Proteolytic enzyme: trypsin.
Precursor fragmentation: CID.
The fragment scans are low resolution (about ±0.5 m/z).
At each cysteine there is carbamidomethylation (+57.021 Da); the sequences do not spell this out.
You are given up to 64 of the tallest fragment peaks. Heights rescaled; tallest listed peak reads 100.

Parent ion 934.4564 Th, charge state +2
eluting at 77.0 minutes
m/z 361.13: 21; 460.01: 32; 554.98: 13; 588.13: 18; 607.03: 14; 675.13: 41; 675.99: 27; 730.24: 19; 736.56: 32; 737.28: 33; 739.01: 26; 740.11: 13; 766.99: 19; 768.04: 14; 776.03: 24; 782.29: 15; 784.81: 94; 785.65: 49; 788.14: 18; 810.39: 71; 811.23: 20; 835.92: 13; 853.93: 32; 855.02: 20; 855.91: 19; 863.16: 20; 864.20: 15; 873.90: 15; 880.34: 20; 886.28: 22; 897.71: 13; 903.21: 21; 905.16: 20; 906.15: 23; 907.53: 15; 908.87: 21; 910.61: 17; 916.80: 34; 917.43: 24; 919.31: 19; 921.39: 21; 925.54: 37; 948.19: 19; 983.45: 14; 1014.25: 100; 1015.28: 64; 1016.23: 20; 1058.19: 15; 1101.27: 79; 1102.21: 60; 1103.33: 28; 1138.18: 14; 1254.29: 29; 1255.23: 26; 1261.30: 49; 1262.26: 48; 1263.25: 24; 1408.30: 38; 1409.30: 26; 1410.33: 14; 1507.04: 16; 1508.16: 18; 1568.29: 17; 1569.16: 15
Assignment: WLCFCSPELSNIITK
Match confidence: 0.99
Other candidates: none
Modifications: only the fixed ones; Elemental formula: C84H130N20O24S2; Error: -1.4 ppm; Cleavages seen: 10 of 14; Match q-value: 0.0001; Precursor neutral mass: 1866.898 Da; Order not shown by the fragments: W1-L2, N11-I12, I13-K15
Assignments: 361.13: y3+ +ITK, 588.13: y5+ +NI, 675.13: y6+ +S, 788.14: y7+ +L, 917.43: y8+ +E, 1014.25: y9+ +P, 1101.27: y10+ +S, 1261.30: y11+ +C, 1408.30: y12+ +F, 1568.29: y13+ +C, 784.81: y13++, 460.01: b3+ +WLC, 607.03: b4+ +F, 766.99: b5+ +C, 853.93: b6+ +S, 835.92: b6-H2O+, 739.01: a5+, 925.54: parent-H2O++, 855.02: b6+ isotope, 1015.28: y9+ isotope, 1102.21: y10+ isotope, 1262.26: y11+ isotope, 1409.30: y12+ isotope, 1569.16: y13+ isotope